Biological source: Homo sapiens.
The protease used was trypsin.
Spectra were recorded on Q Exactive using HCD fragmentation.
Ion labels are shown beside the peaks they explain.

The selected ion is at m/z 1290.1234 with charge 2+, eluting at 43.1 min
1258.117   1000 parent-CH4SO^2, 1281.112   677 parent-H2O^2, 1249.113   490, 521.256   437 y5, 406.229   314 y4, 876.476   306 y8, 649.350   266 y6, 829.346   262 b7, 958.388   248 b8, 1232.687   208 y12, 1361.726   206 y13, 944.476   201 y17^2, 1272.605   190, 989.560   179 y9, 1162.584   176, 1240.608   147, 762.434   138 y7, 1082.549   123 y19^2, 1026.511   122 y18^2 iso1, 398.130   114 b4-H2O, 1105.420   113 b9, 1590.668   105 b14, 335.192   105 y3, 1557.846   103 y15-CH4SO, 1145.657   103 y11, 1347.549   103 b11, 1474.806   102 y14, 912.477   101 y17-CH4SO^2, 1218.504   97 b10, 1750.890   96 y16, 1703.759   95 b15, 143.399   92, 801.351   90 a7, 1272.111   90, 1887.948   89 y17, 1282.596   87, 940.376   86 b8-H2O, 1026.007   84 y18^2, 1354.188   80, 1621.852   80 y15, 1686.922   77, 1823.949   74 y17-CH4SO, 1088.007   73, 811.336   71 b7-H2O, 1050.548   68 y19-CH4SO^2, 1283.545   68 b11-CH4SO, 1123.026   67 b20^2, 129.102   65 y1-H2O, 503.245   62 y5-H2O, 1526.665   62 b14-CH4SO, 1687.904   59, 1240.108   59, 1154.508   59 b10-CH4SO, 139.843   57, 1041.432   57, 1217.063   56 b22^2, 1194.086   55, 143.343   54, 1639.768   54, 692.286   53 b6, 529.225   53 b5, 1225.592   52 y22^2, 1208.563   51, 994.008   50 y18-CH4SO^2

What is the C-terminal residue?
Residue: lysine (K).

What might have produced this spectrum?
EGNDLYHEM[+15.9949]IESGVINLKDATSK, 0.99